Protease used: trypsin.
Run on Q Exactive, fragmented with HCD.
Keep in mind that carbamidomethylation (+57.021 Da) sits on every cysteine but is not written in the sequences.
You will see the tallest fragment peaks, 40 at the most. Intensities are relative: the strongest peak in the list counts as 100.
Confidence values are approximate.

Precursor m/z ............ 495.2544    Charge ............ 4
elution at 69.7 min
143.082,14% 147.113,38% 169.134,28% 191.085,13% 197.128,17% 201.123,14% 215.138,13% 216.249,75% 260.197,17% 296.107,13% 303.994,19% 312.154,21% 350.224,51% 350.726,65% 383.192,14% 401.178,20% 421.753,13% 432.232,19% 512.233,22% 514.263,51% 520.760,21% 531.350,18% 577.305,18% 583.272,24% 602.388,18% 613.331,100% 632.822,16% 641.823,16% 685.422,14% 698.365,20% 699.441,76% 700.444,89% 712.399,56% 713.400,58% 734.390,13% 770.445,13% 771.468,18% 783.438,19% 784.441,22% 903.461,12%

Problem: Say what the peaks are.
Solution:
147.113	y1
260.197	y2
903.461	y7
520.760	y8++
577.305	y9++
641.823	y10++
698.365	y11++
197.128	b2
312.154	b3
383.192	b4
512.233	b5
583.272	b6
632.822	y10-H2O++
169.134	a2

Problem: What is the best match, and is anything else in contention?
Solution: PVDAEALELHDYHDIIK (confidence 99%)

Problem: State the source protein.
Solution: Bromodomain-containing protein 2 (BRD3, F1MMU3), residues 337 to 353.